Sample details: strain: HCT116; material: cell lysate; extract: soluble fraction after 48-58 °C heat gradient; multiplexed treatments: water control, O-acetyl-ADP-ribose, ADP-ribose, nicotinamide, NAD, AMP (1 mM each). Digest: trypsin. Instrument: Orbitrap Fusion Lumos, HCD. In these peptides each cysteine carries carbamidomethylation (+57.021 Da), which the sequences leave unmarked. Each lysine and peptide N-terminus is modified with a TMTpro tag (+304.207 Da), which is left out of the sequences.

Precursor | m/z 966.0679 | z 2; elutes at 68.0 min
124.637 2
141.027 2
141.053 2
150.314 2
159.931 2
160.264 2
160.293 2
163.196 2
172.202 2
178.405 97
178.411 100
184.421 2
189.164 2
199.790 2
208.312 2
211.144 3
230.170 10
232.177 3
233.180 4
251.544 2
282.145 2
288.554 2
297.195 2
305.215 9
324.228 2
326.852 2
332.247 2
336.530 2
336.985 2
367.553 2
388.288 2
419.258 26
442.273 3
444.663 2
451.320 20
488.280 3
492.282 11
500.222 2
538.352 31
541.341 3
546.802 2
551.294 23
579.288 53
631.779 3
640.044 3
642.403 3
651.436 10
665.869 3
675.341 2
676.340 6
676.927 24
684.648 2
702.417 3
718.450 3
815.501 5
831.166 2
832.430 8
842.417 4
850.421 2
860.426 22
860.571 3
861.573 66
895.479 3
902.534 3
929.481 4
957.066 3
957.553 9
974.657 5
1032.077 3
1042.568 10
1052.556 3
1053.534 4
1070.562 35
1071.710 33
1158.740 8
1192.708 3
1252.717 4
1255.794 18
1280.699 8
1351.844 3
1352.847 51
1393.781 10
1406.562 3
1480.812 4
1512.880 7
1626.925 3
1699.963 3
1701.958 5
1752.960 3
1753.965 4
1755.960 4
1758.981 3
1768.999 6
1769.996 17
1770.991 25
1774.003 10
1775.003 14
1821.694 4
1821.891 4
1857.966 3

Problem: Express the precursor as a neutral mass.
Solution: Multiplying (m/z − 1.00728) by 2 gives a neutral mass of 1930.121 Da.

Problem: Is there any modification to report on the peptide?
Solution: No, none.

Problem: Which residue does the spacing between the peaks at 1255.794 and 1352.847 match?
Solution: Spacing 97.053 -> proline (P), residue mass 97.053.

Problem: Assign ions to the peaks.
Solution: y1 451.320 | y2 538.352 | y3 651.436 | y5 861.573 | y6 974.657 | y7 1071.710 | y8 1158.740 | y9 1255.794 | y10 1352.847 | y10²⁺ 676.927 | y11 1512.880 | b1 419.258 | b2 579.288 | b3 676.340 | b5 860.426 | b7 1070.562 | b9 1280.699 | b10 1393.781 | b11 1480.812 | b5-H2O 842.417 | b7-H2O 1052.556 | b7-NH3 1053.534 | a2 551.294 | a5 832.430 | a7 1042.568 | precursor-H2O²⁺ 957.066 | precursor-NH3²⁺ 957.553 | internal-PL 211.144 | internal-PPS 282.145 | internal-LPL 324.228 | internal-PPSPL 492.282 | tag ion 305.215

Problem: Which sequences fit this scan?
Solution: NCPPSPLPLISK
Reliability: 0.99

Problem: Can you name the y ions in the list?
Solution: y1, y2, y3, y5, y6, y7, y8, y9, y10 and y11.